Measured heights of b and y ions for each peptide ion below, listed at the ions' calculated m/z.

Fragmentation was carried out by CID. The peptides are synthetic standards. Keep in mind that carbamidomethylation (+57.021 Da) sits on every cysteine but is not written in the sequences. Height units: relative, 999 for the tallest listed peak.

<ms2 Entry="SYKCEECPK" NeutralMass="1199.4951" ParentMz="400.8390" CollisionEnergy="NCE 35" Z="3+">
<MZ>147.113 190.102 202.602 244.166 251.103 267.123 270.118 331.644 334.639 379.198 399.160 404.196 411.660 475.707 479.176 527.702 533.239 539.228 557.239 662.281 668.271 797.313 822.312 957.344</MZ>
<intensity>52 1 3 43 123 5 21 5 52 41 1 12 22 999 16 15 101 31 233 22 10 4 46 2</intensity>
<ion>"y1" "b3(2+)" "y3(2+)" "y2" "b2" "y4(2+)" "b4(2+)" "y5(2+)" "b5(2+)" "b3" "b6(2+)" "y3" "y6(2+)" "y7(2+)" "b7(2+)" "b8(2+)" "y4" "b4" "y8(2+)" "y5" "b5" "b6" "y6" "b7"</ion>
</ms2>

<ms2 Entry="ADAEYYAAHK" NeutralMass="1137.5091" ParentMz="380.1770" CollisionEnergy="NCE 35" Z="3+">
<MZ>147.113 178.108 187.071 213.627 258.108 284.172 295.158 355.209 376.690 387.151 426.246 441.211 476.730 496.709 534.243 550.214 589.309 713.278 752.373 784.315 855.352 881.415</MZ>
<intensity>9 2 155 11 14 9 19 36 10 5 86 76 999 8 355 26 28 9 33 2 1 3</intensity>
<ion>"y1" "y3(2+)" "b2" "y4(2+)" "b3" "y2" "y5(2+)" "y3" "y6(2+)" "b4" "y4" "y7(2+)" "y8(2+)" "b9(2+)" "y9(2+)" "b5" "y5" "b6" "y6" "b7" "b8" "y7"</ion>
</ms2>

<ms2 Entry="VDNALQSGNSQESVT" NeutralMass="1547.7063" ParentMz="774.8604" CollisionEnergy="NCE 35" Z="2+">
<MZ>219.134 306.166 329.146 400.183 435.209 513.267 563.267 641.325 650.299 728.357 764.342 785.379 821.364 899.422 908.396 986.454 1036.454 1114.512 1149.538 1220.575 1243.555 1330.587 1334.618 1429.655</MZ>
<intensity>3 22 42 103 42 392 41 845 184 136 20 18 158 270 999 57 506 120 134 26 140 121 1 11</intensity>
<ion>"y2" "y3" "b3" "b4" "y4" "b5" "y5" "b6" "y6" "b7" "y7" "b8" "y8" "b9" "y9" "b10" "y10" "b11" "y11" "y12" "b12" "b13" "y13" "b14"</ion>
</ms2>

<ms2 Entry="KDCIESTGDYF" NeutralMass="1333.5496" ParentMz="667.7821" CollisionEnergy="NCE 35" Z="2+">
<MZ>244.129 329.150 367.163 404.160 417.687 444.177 446.197 501.198 503.711 517.244 585.243 602.246 646.286 689.278 733.319 818.320 834.366 891.388 931.404 1006.415 1091.435 1169.478 1206.462</MZ>
<intensity>21 247 4 35 5 25 5 99 78 336 999 195 705 406 229 276 377 83 37 700 19 684 3</intensity>
<ion>"b2" "y2" "b6(2+)" "b3" "b7(2+)" "y3" "b8(2+)" "y4" "b9(2+)" "b4" "b10(2+)" "y5" "b5" "y6" "b6" "y7" "b7" "b8" "y8" "b9" "y9" "b10" "y10"</ion>
</ms2>

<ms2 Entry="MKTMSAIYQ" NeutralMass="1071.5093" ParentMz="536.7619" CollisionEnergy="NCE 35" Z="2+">
<MZ>260.143 310.140 361.190 382.196 423.224 463.727 471.242 492.231 494.261 579.263 581.293 650.300 712.333 763.384 813.381 926.447 941.476</MZ>
<intensity>139 932 46 8 191 239 3 245 142 149 225 228 40 999 244 600 38</intensity>
<ion>"b2" "y2" "b3" "b7(2+)" "y3" "b8(2+)" "y8(2+)" "b4" "y4" "b5" "y5" "b6" "y6" "b7" "y7" "b8" "y8"</ion>
</ms2>

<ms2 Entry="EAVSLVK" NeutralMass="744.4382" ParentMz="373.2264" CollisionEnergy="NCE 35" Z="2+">
<MZ>147.113 201.087 223.652 246.181 273.186 300.155 359.265 387.187 446.297 500.271 545.366 599.340 616.403</MZ>
<intensity>289 11 1 553 154 5 368 2 999 1 126 7 3</intensity>
<ion>"y1" "b2" "y4(2+)" "y2" "y5(2+)" "b3" "y3" "b4" "y4" "b5" "y5" "b6" "y6"</ion>
</ms2>

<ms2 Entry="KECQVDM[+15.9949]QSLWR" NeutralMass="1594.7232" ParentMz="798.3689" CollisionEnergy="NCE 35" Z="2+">
<MZ>258.145 361.198 380.668 418.175 454.186 474.282 476.221 518.215 525.755 546.234 561.314 561.731 618.273 645.302 669.800 689.373 734.321 760.329 836.408 907.365 951.435 1035.423 1050.504 1122.455 1178.562 1235.539 1338.593 1421.619 1467.635</MZ>
<intensity>29 204 2 70 10 132 2 12 9 24 252 252 17 194 168 175 218 999 959 40 757 68 313 49 193 106 247 120 174</intensity>
<ion>"b2" "y2" "b6(2+)" "b3" "b7(2+)" "y3" "y7(2+)" "b8(2+)" "y8(2+)" "b4" "y4" "b9(2+)" "b10(2+)" "b5" "y10(2+)" "y5" "y11(2+)" "b6" "y6" "b7" "y7" "b8" "y8" "b9" "y9" "b10" "y10" "b11" "y11"</ion>
</ms2>

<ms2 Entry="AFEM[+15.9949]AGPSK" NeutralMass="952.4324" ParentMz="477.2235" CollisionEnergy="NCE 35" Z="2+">
<MZ>147.113 219.113 230.132 234.145 303.649 331.198 348.155 368.171 388.219 441.705 459.256 495.191 566.228 606.292 623.249 720.302 735.334 807.334 882.403</MZ>
<intensity>28 348 6 26 3 338 88 221 364 239 320 115 177 335 210 24 999 83 8</intensity>
<ion>"y1" "b2" "y5(2+)" "y2" "y6(2+)" "y3" "b3" "y7(2+)" "y4" "y8(2+)" "y5" "b4" "b5" "y6" "b6" "b7" "y7" "b8" "y8"</ion>
</ms2>

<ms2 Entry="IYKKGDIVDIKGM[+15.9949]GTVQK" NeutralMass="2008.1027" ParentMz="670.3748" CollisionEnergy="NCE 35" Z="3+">
<MZ>203.128 238.147 275.171 277.155 340.176 374.240 405.250 432.734 459.276 475.287 489.276 516.790 532.309 533.345 546.790 573.332 590.366 596.324 637.379 652.866 679.344 705.393 710.379 736.366 738.890 767.919 802.937 818.442 818.477 864.461 866.985 867.977 917.545 932.006 948.517 977.545 1032.572 1092.572 1145.656 1191.640 1273.751 1304.724 1330.773 1477.808 1604.868</MZ>
<intensity>3 1 35 42 4 19 37 143 24 9 999 94 46 64 84 119 34 32 298 294 20 110 30 576 566 39 714 93 93 123 536 241 102 258 56 75 573 45 138 22 5 9 7 1 1</intensity>
<ion>"b3(2+)" "y4(2+)" "y2" "b2" "y6(2+)" "y3" "b3" "y8(2+)" "b8(2+)" "y4" "y9(2+)" "b9(2+)" "y5" "b4" "y10(2+)" "b10(2+)" "b5" "y11(2+)" "b11(2+)" "y12(2+)" "y6" "b6" "y13(2+)" "y7" "y14(2+)" "b14(2+)" "y15(2+)" "b15(2+)" "b7" "y8" "y16(2+)" "b16(2+)" "b8" "b17(2+)" "y17(2+)" "y9" "b9" "y10" "b10" "y11" "b11" "y12" "b12" "b13" "y15"</ion>
</ms2>

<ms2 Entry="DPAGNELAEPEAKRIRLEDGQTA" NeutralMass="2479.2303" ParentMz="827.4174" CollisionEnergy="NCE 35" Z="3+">
<MZ>284.124 319.161 341.146 376.183 445.222 455.188 491.210 501.764 579.815 584.231 620.252 643.862 679.381 697.315 733.336 739.865 768.352 792.429 796.407 856.950 874.458 889.437 892.469 897.395 931.000 949.010 994.448 995.521 1002.521 1013.532 1053.035 1070.553 1081.545 1099.064 1123.490 1134.583 1145.575 1158.623 1183.109 1194.527 1286.718 1322.622 1357.755 1478.723 1583.850</MZ>
<intensity>45 1 49 4 1 40 2 1 7 91 3 4 71 125 116 20 51 301 26 245 17 7 714 59 4 663 1 94 10 373 201 371 26 999 8 324 65 4 12 4 1 3 2 1 1</intensity>
<ion>"b3" "y3" "b4" "y4" "y8(2+)" "b5" "y5" "y9(2+)" "y10(2+)" "b6" "y6" "y11(2+)" "y12(2+)" "b7" "y7" "b14(2+)" "b8" "y14(2+)" "b15(2+)" "y15(2+)" "b16(2+)" "y8" "y16(2+)" "b9" "b17(2+)" "y17(2+)" "b10" "b18(2+)" "y9" "y18(2+)" "b19(2+)" "y19(2+)" "b20(2+)" "y20(2+)" "b11" "y21(2+)" "b21(2+)" "y10" "y22(2+)" "b12" "y11" "b13" "y12" "b14" "y14"</ion>
</ms2>

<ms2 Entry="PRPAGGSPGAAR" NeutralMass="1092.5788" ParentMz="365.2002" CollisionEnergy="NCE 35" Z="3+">
<MZ>175.119 176.111 211.629 236.137 240.140 246.156 254.161 268.651 279.653 308.164 312.167 317.193 374.215 389.204 420.720 422.251 424.722 460.241 471.267 479.272 498.770 536.294 558.299 623.326 672.342</MZ>
<intensity>13 1 8 999 7 17 9 36 29 11 475 33 134 10 37 13 15 3 268 10 5 29 6 200 2</intensity>
<ion>"y1" "b3(2+)" "b4(2+)" "y5(2+)" "b5(2+)" "y2" "b2" "b6(2+)" "y6(2+)" "y7(2+)" "b7(2+)" "y3" "y4" "b9(2+)" "y10(2+)" "b4" "b10(2+)" "b11(2+)" "y5" "b5" "y11(2+)" "b6" "y6" "b7" "y8"</ion>
</ms2>

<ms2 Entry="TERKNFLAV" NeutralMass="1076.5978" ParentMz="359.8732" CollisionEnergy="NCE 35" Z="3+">
<MZ>118.086 189.123 231.098 258.150 302.207 315.172 346.211 387.199 388.706 424.261 445.248 449.276 480.767 488.782 515.294 563.319 629.337 776.405 847.515 889.489</MZ>
<intensity>52 25 12 1 2 5 1 3 4 9 114 1 999 9 1 1 1 1 1 1</intensity>
<ion>"y1" "y2" "b2" "b4(2+)" "y3" "b5(2+)" "y6(2+)" "b3" "b6(2+)" "y7(2+)" "b7(2+)" "y4" "b8(2+)" "y8(2+)" "b4" "y5" "b5" "b6" "y7" "b7"</ion>
</ms2>

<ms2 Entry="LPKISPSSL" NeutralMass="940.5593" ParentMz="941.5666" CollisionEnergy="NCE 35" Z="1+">
<MZ>306.166 339.239 403.219 452.323 490.251 539.355 603.335 636.408 723.440 731.430 810.472 828.483</MZ>
<intensity>6 136 176 358 226 881 75 51 136 999 434 367</intensity>
<ion>"y3" "b3" "y4" "b4" "y5" "b5" "y6" "b6" "b7" "y7" "b8" "y8"</ion>
</ms2>